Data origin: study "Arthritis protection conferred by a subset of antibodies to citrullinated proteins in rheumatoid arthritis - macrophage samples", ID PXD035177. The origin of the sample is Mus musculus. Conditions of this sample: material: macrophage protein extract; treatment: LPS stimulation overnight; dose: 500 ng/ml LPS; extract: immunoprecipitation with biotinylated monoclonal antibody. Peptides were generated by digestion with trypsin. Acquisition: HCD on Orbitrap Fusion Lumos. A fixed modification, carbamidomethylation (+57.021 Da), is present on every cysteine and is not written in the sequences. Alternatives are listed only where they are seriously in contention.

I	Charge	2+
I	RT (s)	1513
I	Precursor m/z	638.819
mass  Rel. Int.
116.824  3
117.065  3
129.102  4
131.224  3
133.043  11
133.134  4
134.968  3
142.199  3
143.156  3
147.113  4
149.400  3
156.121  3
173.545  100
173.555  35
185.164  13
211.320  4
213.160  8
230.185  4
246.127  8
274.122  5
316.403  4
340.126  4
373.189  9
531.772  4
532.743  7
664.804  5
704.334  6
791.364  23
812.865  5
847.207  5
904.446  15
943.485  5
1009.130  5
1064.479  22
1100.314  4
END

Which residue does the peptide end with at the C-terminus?
K = lysine.

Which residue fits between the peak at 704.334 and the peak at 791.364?
The two peaks differ by 87.030; this matches serine (S), residue mass 87.032.

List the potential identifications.
VLCLSSQNNNK 99%

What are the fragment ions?
129.102,y1-H2O
133.043,imm(C(cam))
147.113,y1
185.164,a2
213.160,b2
373.189,b3
532.743,y9++
704.334,y6
791.364,y7
904.446,y8
1064.479,y9